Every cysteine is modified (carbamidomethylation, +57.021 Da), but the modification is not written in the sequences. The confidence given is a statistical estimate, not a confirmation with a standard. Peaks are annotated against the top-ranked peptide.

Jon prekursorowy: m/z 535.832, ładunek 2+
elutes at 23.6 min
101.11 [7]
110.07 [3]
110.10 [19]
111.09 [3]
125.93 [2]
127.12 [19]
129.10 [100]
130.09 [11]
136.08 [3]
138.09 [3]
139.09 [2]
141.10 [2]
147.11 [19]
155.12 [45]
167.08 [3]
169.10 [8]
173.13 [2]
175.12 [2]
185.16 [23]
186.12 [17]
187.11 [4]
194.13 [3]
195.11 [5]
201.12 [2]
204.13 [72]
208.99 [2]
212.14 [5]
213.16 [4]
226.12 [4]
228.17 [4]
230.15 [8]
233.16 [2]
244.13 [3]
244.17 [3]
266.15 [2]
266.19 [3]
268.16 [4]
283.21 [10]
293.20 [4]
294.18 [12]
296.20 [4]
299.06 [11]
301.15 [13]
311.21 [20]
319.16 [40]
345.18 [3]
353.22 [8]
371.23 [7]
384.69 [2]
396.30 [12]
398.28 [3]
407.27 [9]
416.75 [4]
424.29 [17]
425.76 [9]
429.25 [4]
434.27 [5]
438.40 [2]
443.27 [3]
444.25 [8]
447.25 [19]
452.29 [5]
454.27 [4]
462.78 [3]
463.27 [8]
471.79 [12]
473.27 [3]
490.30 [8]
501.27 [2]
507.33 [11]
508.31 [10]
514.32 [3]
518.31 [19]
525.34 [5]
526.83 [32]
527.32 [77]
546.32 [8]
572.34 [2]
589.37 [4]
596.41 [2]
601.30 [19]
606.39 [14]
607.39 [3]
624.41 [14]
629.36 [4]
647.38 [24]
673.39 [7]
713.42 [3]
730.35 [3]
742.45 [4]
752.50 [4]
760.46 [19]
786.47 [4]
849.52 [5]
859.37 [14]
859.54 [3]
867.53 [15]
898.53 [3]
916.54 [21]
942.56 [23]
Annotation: 147.11 y1, 204.13 y2, 319.16 y3, 447.25 y4, 546.32 y5, 647.38 y6, 760.46 y7, 916.54 y9, 155.12 b1, 212.14 b2, 311.21 b3, 424.29 b4, 525.34 b5, 624.41 b6, 752.50 b7, 867.53 b8, 434.27 b8^2, 462.78 b9^2, 129.10 y1-H2O, 130.09 y1-NH3, 186.12 y2-H2O, 187.11 y2-NH3, 301.15 y3-H2O, 429.25 y4-H2O, 629.36 y6-H2O, 742.45 y7-H2O, 898.53 y9-H2O, 194.13 b2-H2O, 195.11 b2-NH3, 293.20 b3-H2O, 294.18 b3-NH3, 407.27 b4-NH3, 507.33 b5-H2O, 508.31 b5-NH3, 606.39 b6-H2O, 607.39 b6-NH3, 849.52 b8-H2O, 425.76 b8-NH3^2, 454.27 b9-NH3^2, 127.12 a1, 283.21 a3, 396.30 a4, 596.41 a6, 526.83 p-H2O^2, 527.32 p-NH3^2, 173.13 internal TV-CO, 185.16 internal VI-CO, 201.12 internal TV, 213.16 internal VI, 228.17 internal VK, 244.13 internal KD, 371.23 internal GVIT, 444.25 internal TVKD, 101.11 immonium K
Peptide: (+26.02)-KGVITVKDGK
Reliability: good, 90%
Other possibilities: none in contention
PTMs: an acetaldehyde adduct on the N-terminus
Calculated mass: 1069.6495 Da
Explained intensity: 76%
Backbone bonds with an ion: 9 of 9
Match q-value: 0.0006
Source protein: 60 kDa heat shock protein, mitochondrial (HSPD1, P10809)
Position in protein: 196-205
Residues whose order the peaks leave open: none

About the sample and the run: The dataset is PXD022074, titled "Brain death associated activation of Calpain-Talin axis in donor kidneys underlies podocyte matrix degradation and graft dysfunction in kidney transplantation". Sample from Homo sapiens. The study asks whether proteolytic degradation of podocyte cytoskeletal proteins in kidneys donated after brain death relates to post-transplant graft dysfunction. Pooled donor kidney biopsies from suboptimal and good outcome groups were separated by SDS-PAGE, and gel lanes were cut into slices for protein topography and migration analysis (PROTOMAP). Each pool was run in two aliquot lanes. Recorded for this sample: run type: fraction series; material: kidney cortex biopsy, pooled; fraction: gel slice 12. Proteolysis: trypsin. Acquisition was done on Q Exactive HF.